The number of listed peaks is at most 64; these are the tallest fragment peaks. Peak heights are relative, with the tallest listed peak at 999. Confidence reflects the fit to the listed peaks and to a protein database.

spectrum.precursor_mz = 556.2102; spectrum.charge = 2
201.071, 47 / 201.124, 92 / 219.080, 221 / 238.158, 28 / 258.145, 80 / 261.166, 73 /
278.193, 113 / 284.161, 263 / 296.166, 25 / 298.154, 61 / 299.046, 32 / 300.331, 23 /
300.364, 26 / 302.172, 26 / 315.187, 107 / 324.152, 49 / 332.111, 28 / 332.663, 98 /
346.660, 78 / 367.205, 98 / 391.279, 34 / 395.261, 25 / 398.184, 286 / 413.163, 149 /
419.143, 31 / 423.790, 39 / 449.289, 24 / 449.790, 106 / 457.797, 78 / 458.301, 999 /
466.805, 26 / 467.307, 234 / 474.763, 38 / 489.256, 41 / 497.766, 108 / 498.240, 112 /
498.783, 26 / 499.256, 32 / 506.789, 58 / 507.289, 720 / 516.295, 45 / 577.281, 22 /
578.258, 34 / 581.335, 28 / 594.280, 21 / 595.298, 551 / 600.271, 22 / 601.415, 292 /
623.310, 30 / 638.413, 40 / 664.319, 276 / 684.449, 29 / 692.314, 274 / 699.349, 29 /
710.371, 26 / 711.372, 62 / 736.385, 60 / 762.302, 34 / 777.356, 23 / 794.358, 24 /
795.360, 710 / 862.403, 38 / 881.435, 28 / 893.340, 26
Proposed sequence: SMMS[Phospho]PMADR[Label:13C(6)], 99%
Mods: phosphorylation on S4 and a heavy SILAC label on R9 | Calculated mass: 1110.4005 Da | Error: +4.8 ppm | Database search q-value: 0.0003 | Organism: Homo sapiens | Measured neutral mass: 1110.406 Da | Residues whose order the peaks leave open: S1-M2, D8-R9
Ion assignments:
  296.17 y2
  367.21 y3
  498.24 y4
  595.30 y5
  298.15 y5²⁺
  762.30 y6
  893.34 y7
  219.08 b2
  577.28 y5-H2O
  664.32 y6-H3PO4
  332.66 y6-H3PO4²⁺
  795.36 y7-H3PO4
  398.18 y7-H3PO4²⁺
  201.07 b2-H2O
  332.11 b3-H2O
  419.14 b4-H3PO4

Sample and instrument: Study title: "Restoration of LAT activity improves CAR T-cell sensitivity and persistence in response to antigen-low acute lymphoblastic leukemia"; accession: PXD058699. Source species: Homo sapiens. SDS/TCEP lysis, SP3 digestion with Lys-C/trypsin, TiO2 then Fe-NTA phosphopeptide enrichment, high-pH C18 fractionation into 12 concatenated fractions; SILAC (light/medium/heavy) analysed on Q Exactive HF-X. Conditions of this sample: strain: Jurkat (CD22BBz CAR clone) co-incubated with NALM6; material: cells; time: 15 min co-incubation; extract: phosphopeptides (TiO2 and Fe-NTA enrichment); fraction: high pH fraction 11. Protease used: trypsin. The instrument in this experiment was Q Exactive HF-X; ions were fragmented by HCD.